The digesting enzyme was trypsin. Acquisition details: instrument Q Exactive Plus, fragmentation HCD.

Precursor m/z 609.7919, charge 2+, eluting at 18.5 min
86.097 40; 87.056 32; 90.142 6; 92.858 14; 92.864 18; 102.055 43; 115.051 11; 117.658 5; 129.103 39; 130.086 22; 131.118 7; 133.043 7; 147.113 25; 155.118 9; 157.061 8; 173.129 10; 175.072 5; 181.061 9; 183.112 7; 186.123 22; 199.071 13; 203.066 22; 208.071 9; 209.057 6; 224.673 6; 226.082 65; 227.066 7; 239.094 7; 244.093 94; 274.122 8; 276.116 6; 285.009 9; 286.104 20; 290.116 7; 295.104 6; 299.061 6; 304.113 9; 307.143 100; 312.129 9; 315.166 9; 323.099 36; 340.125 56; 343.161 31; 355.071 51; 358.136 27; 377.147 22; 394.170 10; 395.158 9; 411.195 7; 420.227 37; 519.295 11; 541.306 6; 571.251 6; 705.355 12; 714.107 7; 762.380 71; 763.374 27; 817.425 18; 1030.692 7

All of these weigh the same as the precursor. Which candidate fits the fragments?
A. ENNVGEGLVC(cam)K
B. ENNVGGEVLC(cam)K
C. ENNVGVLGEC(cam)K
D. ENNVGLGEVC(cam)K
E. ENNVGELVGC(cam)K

The peptide is ENNVGGEVLC(cam)K (B). A count of matched b and y ions gives 7 for A, 9 for B, 6 for C, 6 for D and 6 for E.

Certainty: 0.99
Fragment matches:
86.097,L/I immonium
87.056,N immonium
102.055,a1
115.051,GG internal
129.103,y1-H2O
130.086,y1-NH3
133.043,C(cam) immonium
147.113,y1
226.082,b2-H2O
227.066,b2-NH3
244.093,b2
274.122,LC(cam) internal
290.116,y2-NH3
307.143,y2
340.125,b3-H2O
343.161,VGGE internal
358.136,b3
420.227,y3
519.295,y4
571.251,b6
705.355,y6
762.380,y7